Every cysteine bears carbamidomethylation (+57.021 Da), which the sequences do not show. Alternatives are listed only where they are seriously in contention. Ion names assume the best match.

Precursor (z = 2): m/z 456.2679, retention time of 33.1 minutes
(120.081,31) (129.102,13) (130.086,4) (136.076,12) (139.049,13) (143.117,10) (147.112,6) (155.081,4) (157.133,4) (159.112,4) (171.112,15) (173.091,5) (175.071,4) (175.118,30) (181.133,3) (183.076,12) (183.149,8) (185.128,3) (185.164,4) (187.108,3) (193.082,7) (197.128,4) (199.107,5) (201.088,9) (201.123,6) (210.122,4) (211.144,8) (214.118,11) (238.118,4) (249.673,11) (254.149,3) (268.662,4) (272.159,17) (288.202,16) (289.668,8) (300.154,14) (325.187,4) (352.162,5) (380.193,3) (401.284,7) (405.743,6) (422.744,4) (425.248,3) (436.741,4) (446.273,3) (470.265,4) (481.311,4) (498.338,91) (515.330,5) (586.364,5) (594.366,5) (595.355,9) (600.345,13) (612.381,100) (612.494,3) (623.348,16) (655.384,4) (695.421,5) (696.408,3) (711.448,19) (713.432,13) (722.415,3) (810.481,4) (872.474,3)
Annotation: nothing assigned
Suggested sequence: not identified

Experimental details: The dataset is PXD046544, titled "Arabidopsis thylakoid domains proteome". Sample source (organism): Arabidopsis thaliana. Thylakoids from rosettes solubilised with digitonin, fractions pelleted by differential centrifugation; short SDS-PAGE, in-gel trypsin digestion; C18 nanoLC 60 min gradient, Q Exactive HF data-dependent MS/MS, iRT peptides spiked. Cleavage enzyme: trypsin. Fragmented by HCD.